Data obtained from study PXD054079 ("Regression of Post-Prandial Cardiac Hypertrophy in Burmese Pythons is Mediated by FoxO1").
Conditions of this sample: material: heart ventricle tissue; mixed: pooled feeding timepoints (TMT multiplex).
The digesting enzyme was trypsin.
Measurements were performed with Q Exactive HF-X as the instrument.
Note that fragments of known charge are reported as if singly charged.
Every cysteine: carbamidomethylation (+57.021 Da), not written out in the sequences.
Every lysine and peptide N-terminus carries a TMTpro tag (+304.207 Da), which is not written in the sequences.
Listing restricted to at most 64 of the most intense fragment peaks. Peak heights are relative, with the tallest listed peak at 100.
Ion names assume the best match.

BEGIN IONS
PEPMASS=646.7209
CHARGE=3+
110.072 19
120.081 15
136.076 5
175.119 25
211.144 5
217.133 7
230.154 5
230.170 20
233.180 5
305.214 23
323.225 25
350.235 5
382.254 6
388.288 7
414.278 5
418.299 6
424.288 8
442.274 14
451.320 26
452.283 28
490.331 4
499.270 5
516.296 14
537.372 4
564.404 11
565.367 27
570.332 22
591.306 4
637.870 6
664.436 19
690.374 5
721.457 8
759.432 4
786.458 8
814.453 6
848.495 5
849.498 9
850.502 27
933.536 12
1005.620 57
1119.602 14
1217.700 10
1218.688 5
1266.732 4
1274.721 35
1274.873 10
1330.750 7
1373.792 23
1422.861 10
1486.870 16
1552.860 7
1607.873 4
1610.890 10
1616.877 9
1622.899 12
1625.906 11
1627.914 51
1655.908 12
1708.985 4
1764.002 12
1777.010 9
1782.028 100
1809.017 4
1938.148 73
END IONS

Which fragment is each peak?
175.119 y_1 +R, 516.296 y_4 +PLM, 1005.620 y_6 +GK, 1217.700 y_8 +PD, 1274.721 y_9 +G, 637.870 y_9(2+), 1373.792 y_10 +V, 1486.870 y_11 +L, 452.283 b_1 +F, 565.367 b_2 +L, 664.436 b_3 +V, 721.457 b_4 +G, 933.536 b_6 +PD, 1422.861 b_8 +GK, 499.270 y_4-NH3, 424.288 a_1, 537.372 a_2, 1938.148 p, 120.081 immonium F, 305.214 intact tag

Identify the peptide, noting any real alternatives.
FLVGPDGKPLMR [confident]

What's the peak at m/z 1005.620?
Peak at m/z 1005.620, assigned y_6: the last 6 residues (GKPLMR), charge 1+.

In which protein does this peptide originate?
Glutathione peroxidase (GPX3, A0A9F2NHD4), residues 255 to 266.

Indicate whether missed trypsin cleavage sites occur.
No.

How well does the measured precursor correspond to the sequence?
The m/z calculates to 646.7212, so the error is -0.5 ppm.